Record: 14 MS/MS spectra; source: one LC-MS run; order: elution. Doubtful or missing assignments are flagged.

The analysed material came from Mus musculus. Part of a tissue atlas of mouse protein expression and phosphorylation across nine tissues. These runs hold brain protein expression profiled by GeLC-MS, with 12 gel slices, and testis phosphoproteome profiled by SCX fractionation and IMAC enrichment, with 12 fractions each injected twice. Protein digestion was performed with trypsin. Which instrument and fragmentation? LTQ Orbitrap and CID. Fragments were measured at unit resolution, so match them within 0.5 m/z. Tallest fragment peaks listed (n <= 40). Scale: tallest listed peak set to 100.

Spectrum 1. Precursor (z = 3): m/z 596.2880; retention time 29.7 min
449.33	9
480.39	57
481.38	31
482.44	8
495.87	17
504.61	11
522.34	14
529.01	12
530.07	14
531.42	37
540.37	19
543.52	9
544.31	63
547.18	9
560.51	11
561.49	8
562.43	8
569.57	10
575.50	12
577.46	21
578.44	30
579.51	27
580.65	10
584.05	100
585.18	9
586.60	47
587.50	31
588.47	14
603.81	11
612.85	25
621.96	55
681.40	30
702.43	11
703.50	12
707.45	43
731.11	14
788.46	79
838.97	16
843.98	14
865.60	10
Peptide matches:
* KTSLSDSTTSAYPGDAGK with an M+1 precursor | leaning
Assigned peaks:
449.33	9	?
480.39	57	?
481.38	31	?
482.44	8	?
495.87	17	?
504.61	11	?
522.34	14	?
529.01	12	?
530.07	14	?
531.42	37	b11-H2O++
540.37	19	b11++
543.52	9	?
544.31	63	y6
547.18	9	?
560.51	11	?
561.49	8	?
562.43	8	?
569.57	10	?
575.50	12	?
577.46	21	?
578.44	30	?
579.51	27	?
580.65	10	?
584.05	100	?
585.18	9	?
586.60	47	?
587.50	31	?
588.47	14	?
603.81	11	?
612.85	25	?
621.96	55	b12++
681.40	30	?
702.43	11	b7-NH3
703.50	12	?
707.45	43	y7
731.11	14	?
788.46	79	?
838.97	16	?
843.98	14	?
865.60	10	y9

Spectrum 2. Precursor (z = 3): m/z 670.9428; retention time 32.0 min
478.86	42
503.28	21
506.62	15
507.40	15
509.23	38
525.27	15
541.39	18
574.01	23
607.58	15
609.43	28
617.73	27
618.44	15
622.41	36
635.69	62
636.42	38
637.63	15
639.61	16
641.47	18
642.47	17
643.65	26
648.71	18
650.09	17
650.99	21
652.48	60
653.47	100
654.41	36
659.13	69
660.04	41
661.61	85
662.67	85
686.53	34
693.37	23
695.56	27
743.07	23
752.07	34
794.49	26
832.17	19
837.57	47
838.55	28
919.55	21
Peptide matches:
* HLDAC[Carbamidomethyl]ETM[Oxidation]GN[Deamidated]ATAIC[Carbamidomethyl]SDK | tentative
Assigned peaks:
478.86	42	?
503.28	21	?
506.62	15	?
507.40	15	b9-H2O++
509.23	38	y4
525.27	15	?
541.39	18	?
574.01	23	b10++
607.58	15	?
609.43	28	b11++
617.73	27	?
618.44	15	?
622.41	36	y5
635.69	62	?
636.42	38	?
637.63	15	?
639.61	16	?
641.47	18	?
642.47	17	?
643.65	26	y12++
648.71	18	?
650.09	17	?
650.99	21	b12-H2O++
652.48	60	?
653.47	100	?
654.41	36	?
659.13	69	?
660.04	41	?
661.61	85	?
662.67	85	?
686.53	34	?
693.37	23	y6
695.56	27	b13++
743.07	23	b14-H2O++
752.07	34	b14++
794.49	26	y7
832.17	19	b15++
837.57	47	?
838.55	28	?
919.55	21	?

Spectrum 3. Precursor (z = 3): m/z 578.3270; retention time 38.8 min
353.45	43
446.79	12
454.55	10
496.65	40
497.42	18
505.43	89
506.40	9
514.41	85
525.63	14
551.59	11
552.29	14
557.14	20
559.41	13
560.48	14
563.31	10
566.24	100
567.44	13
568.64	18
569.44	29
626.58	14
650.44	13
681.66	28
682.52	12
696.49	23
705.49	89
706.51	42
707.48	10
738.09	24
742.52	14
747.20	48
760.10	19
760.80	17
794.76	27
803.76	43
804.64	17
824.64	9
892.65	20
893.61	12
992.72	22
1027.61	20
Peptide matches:
* NVGKDPLTTTPPPPVAK with an M+1 precursor | tentative
Assigned peaks:
353.45	43	y7++
446.79	12	?
454.55	10	y9++
496.65	40	?
497.42	18	?
505.43	89	?
506.40	9	?
514.41	85	b5 or b10++
525.63	14	?
551.59	11	?
552.29	14	?
557.14	20	?
559.41	13	?
560.48	14	?
563.31	10	?
566.24	100	?
567.44	13	?
568.64	18	?
569.44	29	?
626.58	14	?
650.44	13	?
681.66	28	?
682.52	12	?
696.49	23	a7
705.49	89	y7
706.51	42	y7 isotope
707.48	10	?
738.09	24	?
742.52	14	?
747.20	48	?
760.10	19	y15++
760.80	17	?
794.76	27	?
803.76	43	?
804.64	17	?
824.64	9	?
892.65	20	?
893.61	12	?
992.72	22	?
1027.61	20	b10

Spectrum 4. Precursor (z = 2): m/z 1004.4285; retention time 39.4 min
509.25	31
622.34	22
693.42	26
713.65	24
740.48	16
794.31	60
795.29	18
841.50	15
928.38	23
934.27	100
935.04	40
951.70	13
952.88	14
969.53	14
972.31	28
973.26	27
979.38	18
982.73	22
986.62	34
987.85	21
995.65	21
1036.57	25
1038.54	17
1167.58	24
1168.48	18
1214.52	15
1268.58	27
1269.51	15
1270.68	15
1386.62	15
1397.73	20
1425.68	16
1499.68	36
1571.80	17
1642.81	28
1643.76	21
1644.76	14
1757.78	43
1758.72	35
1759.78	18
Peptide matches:
* HLDAC[Propionamide]ETMGNATAIC[Carbamidomethyl]SDK | leaning
Assigned peaks:
509.25	31	y4
622.34	22	y5
693.42	26	y6
713.65	24	?
740.48	16	b6
794.31	60	y7
795.29	18	y7 isotope
841.50	15	b7
928.38	23	?
934.27	100	?
935.04	40	?
951.70	13	?
952.88	14	?
969.53	14	?
972.31	28	b8
973.26	27	?
979.38	18	y9
982.73	22	?
986.62	34	?
987.85	21	?
995.65	21	precursor-H2O++
1036.57	25	y10
1038.54	17	?
1167.58	24	y11
1168.48	18	y11 isotope
1214.52	15	b11
1268.58	27	y12
1269.51	15	y12 isotope
1270.68	15	?
1386.62	15	b13
1397.73	20	y13
1425.68	16	?
1499.68	36	b14
1571.80	17	y14
1642.81	28	y15
1643.76	21	y15 isotope
1644.76	14	?
1757.78	43	y16
1758.72	35	y16 isotope
1759.78	18	?

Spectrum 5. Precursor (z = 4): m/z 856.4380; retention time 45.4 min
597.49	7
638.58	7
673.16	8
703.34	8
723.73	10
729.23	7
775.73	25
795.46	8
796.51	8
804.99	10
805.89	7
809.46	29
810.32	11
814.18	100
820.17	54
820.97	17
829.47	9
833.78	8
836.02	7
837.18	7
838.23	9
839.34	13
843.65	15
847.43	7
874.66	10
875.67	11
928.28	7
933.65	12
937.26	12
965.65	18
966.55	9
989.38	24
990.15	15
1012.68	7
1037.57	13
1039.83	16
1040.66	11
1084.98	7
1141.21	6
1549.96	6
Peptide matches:
* GLPTQQKPDLHETPTTQPPVSESHLAELQDK with an M+1 precursor | leaning
Assigned peaks:
597.49	7	?
638.58	7	?
673.16	8	b12++
703.34	8	y6
723.73	10	b13++
729.23	7	?
775.73	25	y14++
795.46	8	?
796.51	8	?
804.99	10	?
805.89	7	?
809.46	29	?
810.32	11	?
814.18	100	?
820.17	54	y22+++
820.97	17	?
829.47	9	?
833.78	8	?
836.02	7	?
837.18	7	?
838.23	9	?
839.34	13	y15++
843.65	15	?
847.43	7	?
874.66	10	?
875.67	11	?
928.28	7	?
933.65	12	?
937.26	12	b17++
965.65	18	b9
966.55	9	b9 isotope
989.38	24	y18++
990.15	15	?
1012.68	7	?
1037.57	13	?
1039.83	16	y19++
1040.66	11	?
1084.98	7	?
1141.21	6	?
1549.96	6	y14

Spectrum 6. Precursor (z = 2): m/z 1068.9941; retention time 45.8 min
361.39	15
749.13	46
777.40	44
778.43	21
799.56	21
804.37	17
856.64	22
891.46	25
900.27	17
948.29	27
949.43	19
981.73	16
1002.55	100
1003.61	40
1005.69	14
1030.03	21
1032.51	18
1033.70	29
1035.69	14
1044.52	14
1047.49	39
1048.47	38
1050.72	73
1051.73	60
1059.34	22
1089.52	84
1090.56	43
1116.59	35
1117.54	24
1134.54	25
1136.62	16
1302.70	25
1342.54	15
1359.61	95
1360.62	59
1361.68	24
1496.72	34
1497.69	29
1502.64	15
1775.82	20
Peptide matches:
* SSYSSQHGGGVSPQSLSEWR with an M+1 precursor | confident
Chemical formula: C90H134N28O33 | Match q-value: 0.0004 | Source protein: Membrane-associated phosphatidylinositol transfer protein 1 (Pitpnm1, O35954) | Taxon: Mus musculus | Order taken from the database: S1-Y3, S5-Q6, H7-G8, P13-Q14, S15-E18, W19-R20
Assigned peaks:
361.39	15	y2
749.13	46	y14++
777.40	44	y6
778.43	21	y6 isotope
799.56	21	?
804.37	17	?
856.64	22	y16++
891.46	25	b9
900.27	17	y17++
948.29	27	b10
949.43	19	b10 isotope
981.73	16	y18++ or b19++
1002.55	100	y8
1003.61	40	y8 isotope
1005.69	14	?
1030.03	21	?
1032.51	18	?
1033.70	29	?
1035.69	14	?
1044.52	14	?
1047.49	39	b11
1048.47	38	?
1050.72	73	?
1051.73	60	?
1059.34	22	precursor-H2O++
1089.52	84	y9
1090.56	43	y9 isotope
1116.59	35	b12-H2O
1117.54	24	b12-H2O isotope
1134.54	25	b12
1136.62	16	?
1302.70	25	y12
1342.54	15	b14-NH3
1359.61	95	y13 or b14
1360.62	59	?
1361.68	24	?
1496.72	34	y14
1497.69	29	y14 isotope
1502.64	15	?
1775.82	20	b18

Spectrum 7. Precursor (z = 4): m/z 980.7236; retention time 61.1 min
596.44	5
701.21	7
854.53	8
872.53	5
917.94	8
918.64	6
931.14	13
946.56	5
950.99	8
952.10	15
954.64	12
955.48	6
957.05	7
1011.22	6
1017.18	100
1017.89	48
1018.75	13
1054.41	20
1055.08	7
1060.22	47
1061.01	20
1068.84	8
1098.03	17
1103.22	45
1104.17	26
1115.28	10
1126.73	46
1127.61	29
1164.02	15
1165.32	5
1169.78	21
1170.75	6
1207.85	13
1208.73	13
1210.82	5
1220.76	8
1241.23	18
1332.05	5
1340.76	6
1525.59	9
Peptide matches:
* VTVDQAEEPTVDQAEEAISSHAPDLKEN[Deamidated]GIDTEKPR | tentative
Assigned peaks:
596.44	5	b6-H2O
701.21	7	y12++
854.53	8	b8-H2O
872.53	5	b8
917.94	8	y25+++
918.64	6	?
931.14	13	?
946.56	5	?
950.99	8	y26+++
952.10	15	?
954.64	12	y17++ or b18-H2O++
955.48	6	?
957.05	7	?
1011.22	6	?
1017.18	100	y28+++
1017.89	48	?
1018.75	13	?
1054.41	20	?
1055.08	7	?
1060.22	47	y29+++
1061.01	20	?
1068.84	8	?
1098.03	17	?
1103.22	45	y30+++
1104.17	26	?
1115.28	10	?
1126.73	46	y31+++
1127.61	29	?
1164.02	15	?
1165.32	5	?
1169.78	21	?
1170.75	6	?
1207.85	13	y33+++
1208.73	13	?
1210.82	5	?
1220.76	8	?
1241.23	18	?
1332.05	5	?
1340.76	6	?
1525.59	9	?

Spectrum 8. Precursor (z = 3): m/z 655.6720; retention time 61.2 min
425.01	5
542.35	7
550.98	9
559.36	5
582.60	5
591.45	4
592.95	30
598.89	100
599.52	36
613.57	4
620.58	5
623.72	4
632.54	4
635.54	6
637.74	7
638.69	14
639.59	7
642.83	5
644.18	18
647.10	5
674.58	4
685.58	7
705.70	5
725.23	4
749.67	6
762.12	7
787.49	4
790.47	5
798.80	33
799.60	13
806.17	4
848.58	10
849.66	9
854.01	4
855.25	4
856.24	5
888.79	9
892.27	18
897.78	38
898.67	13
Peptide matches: no confident match

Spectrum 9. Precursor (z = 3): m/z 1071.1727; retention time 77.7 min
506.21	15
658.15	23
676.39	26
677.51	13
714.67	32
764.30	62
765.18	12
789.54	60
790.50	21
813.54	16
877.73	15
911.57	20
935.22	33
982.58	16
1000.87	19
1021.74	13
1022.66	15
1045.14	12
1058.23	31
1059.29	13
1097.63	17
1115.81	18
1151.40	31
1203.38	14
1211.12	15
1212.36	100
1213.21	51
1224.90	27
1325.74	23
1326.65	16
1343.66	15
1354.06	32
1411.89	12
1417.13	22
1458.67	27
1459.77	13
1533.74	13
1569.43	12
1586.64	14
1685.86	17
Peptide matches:
* HN[Ammonia-loss]GVDGLIPHQYIVVQDMDDAFSDSLSQK | leaning
Assigned peaks:
506.21	15	b5
658.15	23	b12++
676.39	26	b7
677.51	13	?
714.67	32	b13++
764.30	62	b14++ or y7
765.18	12	?
789.54	60	b8
790.50	21	b8 isotope
813.54	16	b15++
877.73	15	b16++
911.57	20	y8
935.22	33	b17++
982.58	16	y9
1000.87	19	b18++
1021.74	13	?
1022.66	15	?
1045.14	12	?
1058.23	31	b19++
1059.29	13	?
1097.63	17	y10
1115.81	18	b20++
1151.40	31	b21++
1203.38	14	y21-H2O++
1211.12	15	?
1212.36	100	y21++
1213.21	51	?
1224.90	27	b22++
1325.74	23	?
1326.65	16	?
1343.66	15	y12
1354.06	32	y24++
1411.89	12	?
1417.13	22	?
1458.67	27	y13
1459.77	13	y13 isotope
1533.74	13	?
1569.43	12	?
1586.64	14	y14
1685.86	17	y15

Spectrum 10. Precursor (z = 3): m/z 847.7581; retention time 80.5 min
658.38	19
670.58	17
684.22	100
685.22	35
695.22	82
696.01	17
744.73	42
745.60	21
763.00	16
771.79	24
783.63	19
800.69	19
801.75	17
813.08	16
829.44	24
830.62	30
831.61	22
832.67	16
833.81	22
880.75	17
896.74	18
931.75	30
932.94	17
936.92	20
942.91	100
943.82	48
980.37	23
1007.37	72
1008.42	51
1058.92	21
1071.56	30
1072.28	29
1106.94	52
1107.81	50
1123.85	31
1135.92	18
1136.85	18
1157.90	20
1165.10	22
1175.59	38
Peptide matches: no confident match

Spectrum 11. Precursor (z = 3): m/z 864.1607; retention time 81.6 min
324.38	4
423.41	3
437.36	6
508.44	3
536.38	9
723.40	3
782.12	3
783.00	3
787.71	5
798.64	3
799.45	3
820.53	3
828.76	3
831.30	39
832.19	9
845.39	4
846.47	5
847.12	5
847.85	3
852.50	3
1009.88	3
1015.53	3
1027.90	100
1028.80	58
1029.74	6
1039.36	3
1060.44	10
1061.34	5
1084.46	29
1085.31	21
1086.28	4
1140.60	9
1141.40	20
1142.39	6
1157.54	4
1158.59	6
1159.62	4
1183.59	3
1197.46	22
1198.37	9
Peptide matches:
* VPLLLPNVSALESQIEMGNIVKPK with an M+1 precursor | leaning
Assigned peaks:
324.38	4	?
423.41	3	b4
437.36	6	?
508.44	3	?
536.38	9	b5
723.40	3	?
782.12	3	?
783.00	3	?
787.71	5	?
798.64	3	y22+++
799.45	3	?
820.53	3	?
828.76	3	?
831.30	39	y23+++
832.19	9	?
845.39	4	?
846.47	5	b8
847.12	5	?
847.85	3	?
852.50	3	b16++
1009.88	3	?
1015.53	3	y9
1027.90	100	y19++
1028.80	58	?
1029.74	6	?
1039.36	3	?
1060.44	10	b20++
1061.34	5	?
1084.46	29	y20++
1085.31	21	?
1086.28	4	?
1140.60	9	y21++
1141.40	20	?
1142.39	6	?
1157.54	4	?
1158.59	6	?
1159.62	4	?
1183.59	3	?
1197.46	22	y22++
1198.37	9	?

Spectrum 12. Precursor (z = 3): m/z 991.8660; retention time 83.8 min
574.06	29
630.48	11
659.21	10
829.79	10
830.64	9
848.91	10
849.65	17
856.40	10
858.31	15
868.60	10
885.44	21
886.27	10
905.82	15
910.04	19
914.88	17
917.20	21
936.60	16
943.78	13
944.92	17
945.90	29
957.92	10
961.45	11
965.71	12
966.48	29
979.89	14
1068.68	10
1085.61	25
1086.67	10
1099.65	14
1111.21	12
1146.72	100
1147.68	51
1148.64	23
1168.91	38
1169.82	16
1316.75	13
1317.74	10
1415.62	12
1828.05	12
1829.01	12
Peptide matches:
* LNIGDQIMSIN[Deamidated]GTSLVGLPLSTC[Carbamidomethyl]QSIIK | leaning
* LN[Deamidated]IGDQIMSINGTSLVGLPLSTC[Carbamidomethyl]QSIIK | doubtful
Assigned peaks, taking the likeliest candidate:
574.06	29	y10++
630.48	11	y11++
659.21	10	y12++
829.79	10	b16++
830.64	9	?
848.91	10	b17-H2O++
849.65	17	?
856.40	10	?
858.31	15	b17++
868.60	10	?
885.44	21	b8
886.27	10	b8 isotope
905.82	15	?
910.04	19	?
914.88	17	b18++
917.20	21	?
936.60	16	y8
943.78	13	?
944.92	17	y18++
945.90	29	?
957.92	10	?
961.45	11	?
965.71	12	?
966.48	29	?
979.89	14	?
1068.68	10	b10-NH3
1085.61	25	b10
1086.67	10	b10 isotope
1099.65	14	?
1111.21	12	?
1146.72	100	y10
1147.68	51	y10 isotope
1148.64	23	?
1168.91	38	?
1169.82	16	?
1316.75	13	y12
1317.74	10	y12 isotope
1415.62	12	?
1828.05	12	b18
1829.01	12	b18 isotope

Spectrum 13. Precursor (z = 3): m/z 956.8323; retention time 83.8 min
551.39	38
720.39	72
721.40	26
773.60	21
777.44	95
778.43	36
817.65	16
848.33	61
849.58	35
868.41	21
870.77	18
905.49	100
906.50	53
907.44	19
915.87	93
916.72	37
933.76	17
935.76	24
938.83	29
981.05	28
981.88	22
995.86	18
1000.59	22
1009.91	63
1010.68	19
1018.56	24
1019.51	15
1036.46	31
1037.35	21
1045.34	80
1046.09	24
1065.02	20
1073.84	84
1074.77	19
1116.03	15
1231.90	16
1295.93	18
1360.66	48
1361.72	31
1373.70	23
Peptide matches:
* M[Oxidation]VVTAVGVNSQTGIIFTLLGAGGEEEEK with an M+3 precursor | fairly confident
Chemical formula: C124H205N31O44S | Order taken from the database: M1-V8, N9-I14, I15-F16, G23-E26
Assigned peaks:
551.39	38	?
720.39	72	y6
721.40	26	y6 isotope
773.60	21	b8
777.44	95	y7
778.43	36	y7 isotope
817.65	16	b16++
848.33	61	y8
849.58	35	?
868.41	21	b17++
870.77	18	?
905.49	100	y9
906.50	53	y9 isotope
907.44	19	?
915.87	93	?
916.72	37	?
933.76	17	?
935.76	24	?
938.83	29	?
981.05	28	b19++ or y19-H2O++
981.88	22	?
995.86	18	?
1000.59	22	b20-H2O++ or y10-H2O
1009.91	63	b20++
1010.68	19	?
1018.56	24	y10
1019.51	15	y10 isotope
1036.46	31	?
1037.35	21	?
1045.34	80	b21++
1046.09	24	?
1065.02	20	?
1073.84	84	b22++
1074.77	19	?
1116.03	15	?
1231.90	16	?
1295.93	18	b26++
1360.66	48	b27++
1361.72	31	?
1373.70	23	b14

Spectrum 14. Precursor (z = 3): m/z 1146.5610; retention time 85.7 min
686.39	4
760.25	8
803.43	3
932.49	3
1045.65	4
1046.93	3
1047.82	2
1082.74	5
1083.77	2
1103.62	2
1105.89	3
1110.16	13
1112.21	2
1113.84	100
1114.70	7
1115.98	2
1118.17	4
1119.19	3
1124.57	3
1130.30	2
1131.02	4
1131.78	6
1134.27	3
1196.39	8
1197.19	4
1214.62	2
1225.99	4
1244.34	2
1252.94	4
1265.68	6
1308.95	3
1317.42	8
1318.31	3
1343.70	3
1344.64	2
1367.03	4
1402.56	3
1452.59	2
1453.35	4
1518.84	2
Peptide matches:
* C[Carbamidomethyl]AMGITAVEILN[Deamidated]AC[Carbamidomethyl]DEAVPAAVDSLSHPAVNLK | tentative
* C[Carbamidomethyl]AMGITAVEILNAC[Carbamidomethyl]DEAVPAAVDSLSHPAVN[Deamidated]LK | doubtful
* C[Carbamidomethyl]AMGITAVEILNAC[Carbamidomethyl]DEAVPAAVDSLSHPAVNLK with an M+1 precursor | doubtful
Source protein: WD repeat-containing protein 7 (Wdr7, Q920I9) | Taxon: Mus musculus
Assigned peaks, taking the likeliest candidate:
686.39	4	?
760.25	8	y15++ or y7-H2O
803.43	3	?
932.49	3	?
1045.65	4	?
1046.93	3	y20++
1047.82	2	?
1082.74	5	y21++
1083.77	2	?
1103.62	2	?
1105.89	3	?
1110.16	13	?
1112.21	2	?
1113.84	100	?
1114.70	7	?
1115.98	2	?
1118.17	4	?
1119.19	3	?
1124.57	3	?
1130.30	2	?
1131.02	4	?
1131.78	6	?
1134.27	3	?
1196.39	8	y23++
1197.19	4	?
1214.62	2	?
1225.99	4	?
1244.34	2	?
1252.94	4	?
1265.68	6	?
1308.95	3	?
1317.42	8	y25++
1318.31	3	?
1343.70	3	?
1344.64	2	?
1367.03	4	?
1402.56	3	?
1452.59	2	?
1453.35	4	y28++
1518.84	2	y15